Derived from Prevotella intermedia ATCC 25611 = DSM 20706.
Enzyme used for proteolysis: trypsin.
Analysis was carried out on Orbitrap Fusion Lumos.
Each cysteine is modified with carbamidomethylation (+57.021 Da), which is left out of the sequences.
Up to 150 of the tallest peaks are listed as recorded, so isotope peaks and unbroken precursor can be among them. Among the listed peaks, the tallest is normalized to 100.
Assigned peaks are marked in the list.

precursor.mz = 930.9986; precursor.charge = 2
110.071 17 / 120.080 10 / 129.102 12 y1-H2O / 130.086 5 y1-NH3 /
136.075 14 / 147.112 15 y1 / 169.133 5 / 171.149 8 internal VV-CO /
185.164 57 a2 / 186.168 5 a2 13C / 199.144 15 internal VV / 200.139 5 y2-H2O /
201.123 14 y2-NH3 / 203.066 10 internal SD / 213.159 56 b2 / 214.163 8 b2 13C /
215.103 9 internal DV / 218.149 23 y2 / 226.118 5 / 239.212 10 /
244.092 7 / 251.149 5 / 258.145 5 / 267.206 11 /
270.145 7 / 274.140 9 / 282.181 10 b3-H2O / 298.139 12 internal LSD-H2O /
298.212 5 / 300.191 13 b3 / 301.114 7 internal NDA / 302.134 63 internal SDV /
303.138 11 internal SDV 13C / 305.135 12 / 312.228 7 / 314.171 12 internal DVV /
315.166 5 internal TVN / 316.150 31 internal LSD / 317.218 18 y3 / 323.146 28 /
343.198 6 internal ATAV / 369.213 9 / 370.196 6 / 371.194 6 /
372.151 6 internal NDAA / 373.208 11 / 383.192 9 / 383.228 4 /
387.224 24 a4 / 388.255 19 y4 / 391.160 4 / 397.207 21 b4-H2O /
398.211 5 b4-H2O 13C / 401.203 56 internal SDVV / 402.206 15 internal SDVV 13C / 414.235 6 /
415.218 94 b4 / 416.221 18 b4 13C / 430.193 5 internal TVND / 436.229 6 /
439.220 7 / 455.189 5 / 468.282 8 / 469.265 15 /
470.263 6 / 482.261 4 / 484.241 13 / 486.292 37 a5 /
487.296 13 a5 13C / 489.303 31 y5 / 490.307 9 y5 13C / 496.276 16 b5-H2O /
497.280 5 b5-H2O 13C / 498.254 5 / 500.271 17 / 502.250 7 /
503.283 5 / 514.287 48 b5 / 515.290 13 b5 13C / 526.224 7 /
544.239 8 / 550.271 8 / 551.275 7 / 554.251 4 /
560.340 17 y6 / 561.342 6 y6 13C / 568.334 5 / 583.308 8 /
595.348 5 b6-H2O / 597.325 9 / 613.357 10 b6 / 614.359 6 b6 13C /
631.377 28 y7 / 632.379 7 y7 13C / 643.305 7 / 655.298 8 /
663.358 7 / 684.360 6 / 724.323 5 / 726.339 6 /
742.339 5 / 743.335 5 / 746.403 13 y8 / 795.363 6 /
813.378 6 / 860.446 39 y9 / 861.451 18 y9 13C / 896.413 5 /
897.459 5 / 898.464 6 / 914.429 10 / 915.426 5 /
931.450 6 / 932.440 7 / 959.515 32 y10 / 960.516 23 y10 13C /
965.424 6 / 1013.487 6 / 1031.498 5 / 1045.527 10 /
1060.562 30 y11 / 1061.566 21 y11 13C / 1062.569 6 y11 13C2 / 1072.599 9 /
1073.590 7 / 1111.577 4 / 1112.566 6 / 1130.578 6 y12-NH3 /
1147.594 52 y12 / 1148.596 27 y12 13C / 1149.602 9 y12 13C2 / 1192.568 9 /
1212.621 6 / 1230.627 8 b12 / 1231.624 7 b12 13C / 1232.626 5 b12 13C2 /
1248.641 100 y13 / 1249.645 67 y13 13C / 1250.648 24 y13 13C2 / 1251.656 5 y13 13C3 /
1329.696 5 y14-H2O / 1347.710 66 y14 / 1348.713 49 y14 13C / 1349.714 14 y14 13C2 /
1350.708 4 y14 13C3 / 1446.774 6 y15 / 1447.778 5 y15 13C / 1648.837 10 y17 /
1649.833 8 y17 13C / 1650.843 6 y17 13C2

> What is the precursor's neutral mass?
1859.983 Da = 2 × (m/z − 1.00728).

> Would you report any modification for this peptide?
No, none to report.

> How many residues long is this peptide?
It contains 19 residues.

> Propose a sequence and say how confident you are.
VLSDVVTSTVNDAATAVAK
Estimated probability: 0.99
Lower-ranked matches: nothing close